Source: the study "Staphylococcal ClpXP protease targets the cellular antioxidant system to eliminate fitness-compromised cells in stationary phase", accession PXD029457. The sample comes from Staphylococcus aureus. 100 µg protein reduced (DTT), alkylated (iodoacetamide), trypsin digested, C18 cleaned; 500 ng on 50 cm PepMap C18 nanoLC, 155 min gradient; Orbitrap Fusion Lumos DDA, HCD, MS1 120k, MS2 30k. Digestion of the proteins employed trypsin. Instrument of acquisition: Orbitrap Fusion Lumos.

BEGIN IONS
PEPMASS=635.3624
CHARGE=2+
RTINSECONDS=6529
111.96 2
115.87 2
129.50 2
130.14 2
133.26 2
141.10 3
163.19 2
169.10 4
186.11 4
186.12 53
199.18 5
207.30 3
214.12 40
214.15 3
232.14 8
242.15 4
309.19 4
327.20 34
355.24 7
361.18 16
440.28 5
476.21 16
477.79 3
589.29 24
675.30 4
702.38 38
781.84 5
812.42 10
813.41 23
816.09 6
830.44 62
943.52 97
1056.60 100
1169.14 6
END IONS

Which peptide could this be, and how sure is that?
1. NVLLQILDEGR (confidence 99%)

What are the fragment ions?
a2 at 186.12, b2 at 214.12, LQ-CO internal at 214.15, y2 at 232.14, LQ internal at 242.15, b3-H2O at 309.19, b3 at 327.20, LLQ internal at 355.24, y3 at 361.18, b4 at 440.28, y4 at 476.21, y5 at 589.29, y6 at 702.38, y7-H2O at 812.42, y7-NH3 at 813.41, y7 at 830.44, y8 at 943.52, y9 at 1056.60